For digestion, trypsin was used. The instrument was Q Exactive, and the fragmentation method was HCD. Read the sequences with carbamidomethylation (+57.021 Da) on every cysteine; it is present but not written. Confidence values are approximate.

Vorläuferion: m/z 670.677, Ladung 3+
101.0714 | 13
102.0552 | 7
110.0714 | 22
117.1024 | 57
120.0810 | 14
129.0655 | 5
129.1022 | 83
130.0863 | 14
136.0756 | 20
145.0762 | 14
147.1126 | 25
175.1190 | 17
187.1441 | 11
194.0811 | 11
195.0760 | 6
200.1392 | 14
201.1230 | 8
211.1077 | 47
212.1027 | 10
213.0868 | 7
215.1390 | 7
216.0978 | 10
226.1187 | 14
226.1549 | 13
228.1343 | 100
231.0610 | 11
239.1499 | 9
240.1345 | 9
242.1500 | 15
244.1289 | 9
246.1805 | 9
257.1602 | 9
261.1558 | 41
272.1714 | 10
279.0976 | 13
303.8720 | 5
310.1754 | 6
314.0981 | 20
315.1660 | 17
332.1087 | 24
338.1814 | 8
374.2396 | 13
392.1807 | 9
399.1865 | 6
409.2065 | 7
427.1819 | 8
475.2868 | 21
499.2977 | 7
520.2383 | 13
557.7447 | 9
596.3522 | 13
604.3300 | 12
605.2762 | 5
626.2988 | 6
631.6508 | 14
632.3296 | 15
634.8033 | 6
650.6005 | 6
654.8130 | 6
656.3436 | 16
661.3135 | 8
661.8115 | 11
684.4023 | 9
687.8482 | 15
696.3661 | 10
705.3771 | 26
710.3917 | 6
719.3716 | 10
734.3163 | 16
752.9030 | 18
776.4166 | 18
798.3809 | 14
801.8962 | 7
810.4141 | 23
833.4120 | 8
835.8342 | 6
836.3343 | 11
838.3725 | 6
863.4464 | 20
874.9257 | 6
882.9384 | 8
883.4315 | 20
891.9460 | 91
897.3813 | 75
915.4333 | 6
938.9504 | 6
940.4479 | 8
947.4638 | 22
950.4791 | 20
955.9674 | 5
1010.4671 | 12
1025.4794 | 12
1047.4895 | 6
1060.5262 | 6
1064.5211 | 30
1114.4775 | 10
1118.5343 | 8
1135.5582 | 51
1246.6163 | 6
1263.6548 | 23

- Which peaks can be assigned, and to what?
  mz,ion
147.1126,y1 +K
261.1558,y2 +N
374.2396,y3 +I
475.2868,y4 +T
604.3300,y5 +E
705.3771,y6 +T
776.4166,y7 +A
863.4464,y8 +S
950.4791,y9 +S
1064.5211,y10 +N
1135.5582,y11 +A
1263.6548,y12 +K
632.3296,y12(2+)
696.3661,y13(2+) +Q
752.9030,y14(2+) +L
810.4141,y15(2+) +D
891.9460,y16(2+) +Y
955.9674,y17(2+) +Q
228.1343,b2 +VQ
129.1022,y1-H2O
130.0863,y1-NH3
244.1289,y2-NH3
1047.4895,y10-NH3
1118.5343,y11-NH3
1246.6163,y12-NH3
687.8482,y13-NH3(2+)
801.8962,y15-NH3(2+)
882.9384,y16-H2O(2+)
883.4315,y16-NH3(2+)
947.4638,y17-NH3(2+)
211.1077,b2-NH3
200.1392,a2
187.1441,int. TI-CO
215.1390,int. TI
242.1500,int. LQ
257.1602,int. QK
279.0976,int. YD
392.1807,int. YDL
520.2383,int. QYDL
101.0714,immonium Q
102.0552,immonium E
136.0756,immonium Y

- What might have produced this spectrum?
  VQYDLQKANSSATETINK
Estimated confidence: 99%
Probable co-eluting peptide: DDTIYEDEDVK (2+), giving b2 231.0610, y2 246.1805, b3 332.1087, y5 605.2762, y6 734.3163, y7 897.3813, y8 1010.4671